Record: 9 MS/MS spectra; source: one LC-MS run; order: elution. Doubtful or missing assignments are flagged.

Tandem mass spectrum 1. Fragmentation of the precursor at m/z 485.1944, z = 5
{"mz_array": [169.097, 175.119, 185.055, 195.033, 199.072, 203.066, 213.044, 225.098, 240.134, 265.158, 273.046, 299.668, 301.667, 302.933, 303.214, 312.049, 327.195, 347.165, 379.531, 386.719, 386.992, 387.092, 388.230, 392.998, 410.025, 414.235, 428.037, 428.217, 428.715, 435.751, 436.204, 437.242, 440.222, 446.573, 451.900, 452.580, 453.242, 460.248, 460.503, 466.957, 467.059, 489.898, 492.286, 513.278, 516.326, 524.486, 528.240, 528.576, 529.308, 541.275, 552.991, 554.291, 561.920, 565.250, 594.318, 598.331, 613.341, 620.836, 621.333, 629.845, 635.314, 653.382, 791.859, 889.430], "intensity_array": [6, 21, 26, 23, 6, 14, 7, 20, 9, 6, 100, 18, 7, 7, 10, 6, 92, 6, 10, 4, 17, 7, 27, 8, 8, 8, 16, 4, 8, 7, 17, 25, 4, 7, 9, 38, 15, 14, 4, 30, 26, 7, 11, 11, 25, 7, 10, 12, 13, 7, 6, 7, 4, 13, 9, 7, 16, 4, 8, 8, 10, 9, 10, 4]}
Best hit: DDSHSAEDS[Phospho]EDEKEDHKNVR (prob. 0.60) or DDSHS[Phospho]AEDSEDEKEDHKNVR (prob. 0.15) or DDS[Phospho]HSAEDSEDEKEDHKNVR (prob. 0.10)
Too few site-determining ions to place the modification firmly.
Observed mass: 2420.936 Da
Peak annotations for the leading candidate: y5^2+ (327.195); y3 (388.230); y4 (516.326); y1 (175.119); a2 (203.066); y8^2+ (513.278); y13-H3PO4^2+ (791.859); y10^2+ (635.314); y5 (653.382); y7-H2O^2+ (440.222)

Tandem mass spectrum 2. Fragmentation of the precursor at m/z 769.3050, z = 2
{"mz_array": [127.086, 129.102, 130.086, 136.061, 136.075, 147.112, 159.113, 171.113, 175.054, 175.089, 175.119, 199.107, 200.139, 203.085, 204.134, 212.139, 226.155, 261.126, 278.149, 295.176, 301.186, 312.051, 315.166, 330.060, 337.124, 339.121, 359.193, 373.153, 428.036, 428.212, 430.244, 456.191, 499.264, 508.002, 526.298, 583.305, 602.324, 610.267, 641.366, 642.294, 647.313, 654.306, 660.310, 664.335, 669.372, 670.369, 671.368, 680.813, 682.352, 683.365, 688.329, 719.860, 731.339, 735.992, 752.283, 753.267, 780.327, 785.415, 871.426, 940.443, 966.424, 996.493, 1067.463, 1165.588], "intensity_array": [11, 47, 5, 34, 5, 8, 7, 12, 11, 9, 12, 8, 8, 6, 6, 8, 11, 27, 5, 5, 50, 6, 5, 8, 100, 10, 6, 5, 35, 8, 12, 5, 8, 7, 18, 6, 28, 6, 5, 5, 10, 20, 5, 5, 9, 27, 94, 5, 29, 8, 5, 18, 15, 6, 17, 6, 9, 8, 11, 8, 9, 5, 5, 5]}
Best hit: AMS[Phospho]TTSVSS[Phospho]PQPGK (prob. 0.40) or AMST[Phospho]TSVSS[Phospho]PQPGK (prob. 0.25) or AMS[Phospho]TTSVS[Phospho]SPQPGK (prob. 0.10) or AMST[Phospho]TSVS[Phospho]SPQPGK (prob. 0.10)
Too few site-determining ions to place the modification firmly.
Protein: Drebrin-like protein (DBNL, A0A1D5QI72)
Observed mass: 1536.595 Da
Peak annotations for the leading candidate: y3 (301.186); y1-H2O (129.102); y7-H3PO4 (682.352); y5 (526.298); y9 (966.424); a2 (175.089); y7 (780.327); y1 (147.112); y2 (204.134); b2 (203.085); y1-NH3 (130.086); b4-H3PO4 (373.153)

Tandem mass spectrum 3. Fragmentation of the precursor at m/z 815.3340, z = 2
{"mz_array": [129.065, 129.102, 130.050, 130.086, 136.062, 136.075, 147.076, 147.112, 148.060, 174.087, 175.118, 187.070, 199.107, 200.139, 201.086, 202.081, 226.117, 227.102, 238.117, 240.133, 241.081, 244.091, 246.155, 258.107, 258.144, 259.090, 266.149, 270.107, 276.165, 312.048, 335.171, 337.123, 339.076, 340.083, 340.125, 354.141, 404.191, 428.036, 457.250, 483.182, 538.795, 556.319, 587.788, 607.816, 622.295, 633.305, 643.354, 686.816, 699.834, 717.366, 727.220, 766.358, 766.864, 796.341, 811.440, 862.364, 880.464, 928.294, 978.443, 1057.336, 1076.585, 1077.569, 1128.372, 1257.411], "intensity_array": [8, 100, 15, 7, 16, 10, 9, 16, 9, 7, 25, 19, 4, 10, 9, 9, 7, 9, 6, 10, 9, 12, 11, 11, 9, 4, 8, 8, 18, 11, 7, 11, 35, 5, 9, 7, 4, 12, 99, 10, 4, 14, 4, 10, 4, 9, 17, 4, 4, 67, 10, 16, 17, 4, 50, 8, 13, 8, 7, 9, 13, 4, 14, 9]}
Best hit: NSSS[Phospho]PVS[Phospho]PASVPGQR (prob. 0.95)
Share of listed intensity explained: 32%
Cleavages seen: 8 of 14
Observed mass: 1628.653 Da
Peak annotations: y4 (457.250); y8 (811.440); y1 (175.118); y6 (643.354); y5 (556.319); y9-H3PO4 (880.464); y11-H3PO4 (1076.585); internal ASV-H2O (240.133); b2 (202.081); b10-NH3 (1057.336); internal ASV (258.144); y9 (978.443); a2 (174.087); y12-H3PO4^2+ (622.295); y11^2+ (587.788); y11-H3PO4^2+ (538.795)

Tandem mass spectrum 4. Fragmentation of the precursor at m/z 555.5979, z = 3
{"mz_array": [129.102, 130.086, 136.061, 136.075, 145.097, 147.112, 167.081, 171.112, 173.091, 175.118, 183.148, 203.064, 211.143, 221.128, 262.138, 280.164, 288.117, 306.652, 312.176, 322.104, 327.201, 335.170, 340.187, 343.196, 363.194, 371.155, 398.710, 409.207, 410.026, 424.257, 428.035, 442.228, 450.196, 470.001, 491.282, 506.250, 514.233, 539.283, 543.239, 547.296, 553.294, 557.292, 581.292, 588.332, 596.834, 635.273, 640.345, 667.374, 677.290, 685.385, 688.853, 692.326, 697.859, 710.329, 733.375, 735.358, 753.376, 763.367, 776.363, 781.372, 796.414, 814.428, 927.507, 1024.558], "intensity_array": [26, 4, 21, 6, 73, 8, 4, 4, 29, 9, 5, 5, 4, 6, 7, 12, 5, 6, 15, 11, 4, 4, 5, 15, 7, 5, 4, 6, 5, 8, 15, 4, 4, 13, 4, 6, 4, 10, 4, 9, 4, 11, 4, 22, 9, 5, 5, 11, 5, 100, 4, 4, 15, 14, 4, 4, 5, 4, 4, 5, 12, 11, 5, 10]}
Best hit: TADSVS[Phospho]PLEPPTKDK (prob. 0.99)
Share of listed intensity explained: 66%
Cleavages seen: 10 of 14
Observed mass: 1663.772 Da
Peak annotations: y6 (685.385); a2 (145.097); b2 (173.091); y1-H2O (129.102); y5 (588.332); y6^2+ (343.196); y13-H3PO4^2+ (697.859); y7-H2O (796.414); y7 (814.428); y6-H2O (667.374); y9 (1024.558); internal PPTKD (539.283); y11-H3PO4^2+ (596.834); y10-H3PO4^2+ (547.296); internal PPTK (424.257); y1 (147.112); y2 (262.138); b8-H3PO4 (753.376); b3 (288.117); internal PL-CO (183.148); y8 (927.507); y12-H3PO4^2+ (640.345); internal PLE (340.187); internal DS (203.064); internal PTKD (442.228); y7-H2O^2+ (398.710); y4 (491.282); internal PTK (327.201); b6-H3PO4 (543.239); y14-H3PO4^2+ (733.375); y1-NH3 (130.086); internal PL (211.143)

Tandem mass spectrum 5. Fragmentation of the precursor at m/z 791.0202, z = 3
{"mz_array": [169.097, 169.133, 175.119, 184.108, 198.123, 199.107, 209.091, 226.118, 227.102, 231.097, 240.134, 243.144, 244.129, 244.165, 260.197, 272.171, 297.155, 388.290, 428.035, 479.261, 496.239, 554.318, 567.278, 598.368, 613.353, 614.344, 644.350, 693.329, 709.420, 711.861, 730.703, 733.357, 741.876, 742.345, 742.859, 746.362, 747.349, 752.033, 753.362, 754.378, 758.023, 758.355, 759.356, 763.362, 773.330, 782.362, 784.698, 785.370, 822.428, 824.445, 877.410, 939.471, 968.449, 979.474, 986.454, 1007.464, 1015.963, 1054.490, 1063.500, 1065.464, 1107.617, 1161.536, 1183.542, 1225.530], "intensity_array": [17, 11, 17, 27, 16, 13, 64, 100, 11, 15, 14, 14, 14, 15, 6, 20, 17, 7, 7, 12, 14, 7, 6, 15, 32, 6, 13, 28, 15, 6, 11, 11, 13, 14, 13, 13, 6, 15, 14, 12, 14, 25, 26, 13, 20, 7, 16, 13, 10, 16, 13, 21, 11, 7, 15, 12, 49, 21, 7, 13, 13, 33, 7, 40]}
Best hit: NKPGPNIES[Phospho]GNEDDDSSFKIK (prob. 0.90)
Share of listed intensity explained: 27%
Cleavages seen: 8 of 20
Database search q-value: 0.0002
Observed mass: 2370.039 Da
Peak annotations: b2-NH3 (226.118); y19-H3PO4^2+ (1015.963); precursor-H3PO4^3+ (758.355); y8 (939.471); y9 (1054.490); y7 (824.445); y6 (709.420); b2 (243.144); internal PGPNI (479.261); y3 (388.290); y10 (1183.542); y2 (260.197)

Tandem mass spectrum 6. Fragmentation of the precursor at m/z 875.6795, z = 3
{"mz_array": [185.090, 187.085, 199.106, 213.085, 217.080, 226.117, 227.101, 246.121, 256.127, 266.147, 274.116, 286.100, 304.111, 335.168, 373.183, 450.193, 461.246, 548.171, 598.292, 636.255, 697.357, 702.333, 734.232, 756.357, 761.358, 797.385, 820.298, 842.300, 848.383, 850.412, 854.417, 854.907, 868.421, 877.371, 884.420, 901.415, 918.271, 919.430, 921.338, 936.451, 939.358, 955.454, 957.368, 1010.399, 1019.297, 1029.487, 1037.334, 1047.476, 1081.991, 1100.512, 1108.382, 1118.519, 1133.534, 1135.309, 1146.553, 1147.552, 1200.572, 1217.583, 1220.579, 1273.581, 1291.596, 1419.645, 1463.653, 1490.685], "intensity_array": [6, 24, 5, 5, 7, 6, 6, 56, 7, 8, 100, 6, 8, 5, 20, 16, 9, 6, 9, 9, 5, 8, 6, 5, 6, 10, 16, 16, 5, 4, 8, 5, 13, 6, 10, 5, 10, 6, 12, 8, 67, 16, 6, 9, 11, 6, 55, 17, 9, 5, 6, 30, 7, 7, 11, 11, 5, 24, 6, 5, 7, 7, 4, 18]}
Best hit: SWVYSPLHYSAQAPPAS[Phospho]DGESDT[Phospho] (prob. 0.45) or SWVYSPLHYSAQAPPAS[Phospho]DGES[Phospho]DT (prob. 0.40) or SWVYSPLHYSAQAPPASDGES[Phospho]DT[Phospho] (prob. 0.05)
Too few site-determining ions to place the modification firmly.
Observed mass: 2624.017 Da
Peak annotations for the leading candidate: b2 (274.116); a2 (246.121); y10-H3PO4 (1037.334); b3 (373.183); b13 (1490.685); internal YSAQ (450.193); internal PLHYS (598.292); internal APP (266.147); y3-H3PO4 (304.111); b9 (1133.534); b12 (1419.645); b11 (1291.596); y10 (1135.309); y2-H3PO4 (217.080); internal PPAS[Phospho]D (548.171); y11-H3PO4 (1108.382); b10 (1220.579); b11-H2O (1273.581)

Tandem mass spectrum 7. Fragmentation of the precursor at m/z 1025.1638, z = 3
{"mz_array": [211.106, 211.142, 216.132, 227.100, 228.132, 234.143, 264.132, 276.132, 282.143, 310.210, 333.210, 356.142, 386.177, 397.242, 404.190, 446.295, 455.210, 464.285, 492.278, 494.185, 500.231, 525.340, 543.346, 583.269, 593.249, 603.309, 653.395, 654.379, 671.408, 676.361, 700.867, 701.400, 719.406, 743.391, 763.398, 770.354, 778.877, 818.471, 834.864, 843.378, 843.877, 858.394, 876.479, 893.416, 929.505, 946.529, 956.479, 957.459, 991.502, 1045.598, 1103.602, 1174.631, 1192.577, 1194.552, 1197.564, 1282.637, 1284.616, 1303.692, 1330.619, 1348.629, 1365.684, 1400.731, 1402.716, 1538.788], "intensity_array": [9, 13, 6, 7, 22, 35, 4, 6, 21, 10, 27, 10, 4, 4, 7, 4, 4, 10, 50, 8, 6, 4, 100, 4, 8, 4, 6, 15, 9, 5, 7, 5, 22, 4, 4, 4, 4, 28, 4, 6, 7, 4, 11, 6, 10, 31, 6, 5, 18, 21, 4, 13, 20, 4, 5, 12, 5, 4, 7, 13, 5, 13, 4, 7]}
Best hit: VQPPSPLPSSIDSNSS[Phospho]PEEVQFQPIVSK (prob. 0.65) or VQPPSPLPSSIDSNS[Phospho]SPEEVQFQPIVSK (prob. 0.15) or VQPPSPLPSSIDS[Phospho]NSSPEEVQFQPIVSK (prob. 0.10)
Too few site-determining ions to place the modification firmly.
Observed mass: 3072.470 Da
Peak annotations for the leading candidate: y5 (543.346); internal PPSPL (492.278); y2 (234.143); y8 (946.529); y7 (818.471); y3 (333.210); b7 (719.406); b2 (228.132); internal PPS (282.143); y9 (1045.598); y6-NH3 (654.379); y10 (1174.631); internal PL (211.142); y12 (1400.731); y8-NH3 (929.505); internal PEE (356.142); internal PIV (310.210); b2-NH3 (211.106); y6 (671.408); y12^2+ (700.867); internal PE (227.100); internal QFQ (404.190); internal QF (276.132); y6-H2O (653.395); y2-H2O (216.132); internal PSSID (500.231); internal PEEV (455.210); b11 (1103.602); internal PPS-H2O (264.132); y4 (446.295); internal PEEVQ (583.269); internal PIVS (397.242); y5-H2O (525.340)

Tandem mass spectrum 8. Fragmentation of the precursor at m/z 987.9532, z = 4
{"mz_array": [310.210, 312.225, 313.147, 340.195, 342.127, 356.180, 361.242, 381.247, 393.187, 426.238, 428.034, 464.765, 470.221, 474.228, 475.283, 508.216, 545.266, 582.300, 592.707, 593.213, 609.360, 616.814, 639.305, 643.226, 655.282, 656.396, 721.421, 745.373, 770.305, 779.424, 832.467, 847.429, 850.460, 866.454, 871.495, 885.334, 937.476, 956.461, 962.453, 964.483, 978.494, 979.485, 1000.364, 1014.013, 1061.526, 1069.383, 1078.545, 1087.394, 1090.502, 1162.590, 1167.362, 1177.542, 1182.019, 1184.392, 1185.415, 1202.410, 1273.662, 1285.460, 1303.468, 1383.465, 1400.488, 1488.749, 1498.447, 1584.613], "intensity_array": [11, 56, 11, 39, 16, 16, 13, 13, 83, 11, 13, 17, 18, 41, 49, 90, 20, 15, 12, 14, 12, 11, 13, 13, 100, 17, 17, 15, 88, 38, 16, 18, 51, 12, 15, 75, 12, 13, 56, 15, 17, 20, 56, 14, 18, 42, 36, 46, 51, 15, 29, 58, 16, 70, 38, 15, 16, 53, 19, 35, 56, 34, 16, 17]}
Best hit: LVVPNKGYSSLDQSPDEKPLVALDTDS[Phospho]DDDFDMSR (prob. 0.80) or LVVPNKGYSSLDQSPDEKPLVALDT[Phospho]DSDDDFDMSR (prob. 0.10)
Too few site-determining ions to place the modification firmly.
Observed mass: 3947.784 Da
Peak annotations for the leading candidate: y5 (655.282); y4 (508.216); y6 (770.305); y3 (393.187); y7 (885.334); y10-H3PO4 (1184.392); y8 (1000.364); b3 (312.225); y12-H3PO4 (1400.488); y11-H3PO4 (1285.460); y9-H3PO4 (1069.383); internal PNK (340.195); b14 (1488.749); y9 (1167.362); b18^2+ (979.485); internal PDEK (470.221); y14-H3PO4 (1584.613); y21-H3PO4^2+ (1182.019); y12 (1498.447); b12 (1273.662); internal PDE (342.127); b8 (871.495); y10-H3PO4^2+ isotope (593.213); y11-H3PO4^2+ (643.226); internal PLVA (381.247); y10-H3PO4^2+ (592.707); internal QSP (313.147); internal PLV (310.210)

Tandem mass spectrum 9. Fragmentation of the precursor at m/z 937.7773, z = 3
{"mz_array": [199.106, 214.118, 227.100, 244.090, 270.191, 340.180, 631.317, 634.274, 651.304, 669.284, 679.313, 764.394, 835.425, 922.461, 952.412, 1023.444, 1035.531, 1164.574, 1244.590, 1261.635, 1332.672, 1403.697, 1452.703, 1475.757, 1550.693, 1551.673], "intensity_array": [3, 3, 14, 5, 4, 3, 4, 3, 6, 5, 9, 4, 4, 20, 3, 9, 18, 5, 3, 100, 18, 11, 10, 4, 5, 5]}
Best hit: RLS[Phospho]LESEGAGEGAAAAPELSALEEAFR (prob. 0.90) or RLSLES[Phospho]EGAGEGAAAAPELSALEEAFR (prob. 0.05)
Too few site-determining ions to place the modification firmly.
Share of listed intensity explained: 96%
Cleavages seen: 14 of 26
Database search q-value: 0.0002
Observed mass: 2810.310 Da
Peak annotations for the leading candidate: y11 (1261.635); y8 (922.461); y12 (1332.672); y9 (1035.531); internal PE (227.100); y13 (1403.697); b16-H3PO4 (1452.703); b5 (679.313); b9 (1023.444); y5 (651.304); y10 (1164.574); internal GEG (244.090); b13^2+ (669.284); b16 (1550.693); y7 (835.425); b2 (270.191); y11^2+ (631.317); y6 (764.394); b8 (952.412); y11-NH3 (1244.590); y5-NH3 (634.274); internal PE-CO (199.106); internal AAA (214.118)

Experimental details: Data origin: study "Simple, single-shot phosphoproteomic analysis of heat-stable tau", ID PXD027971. The study's record names Macaca mulatta and Rattus norvegicus. Conditions of this sample: material: dorsolateral prefrontal cortex; time: 25.3 years of age; age group: aged; extract: heat-stable fraction, TiO2 phosphopeptide enrichment. Proteins were proteolysed with trypsin. Data were collected on Q Exactive.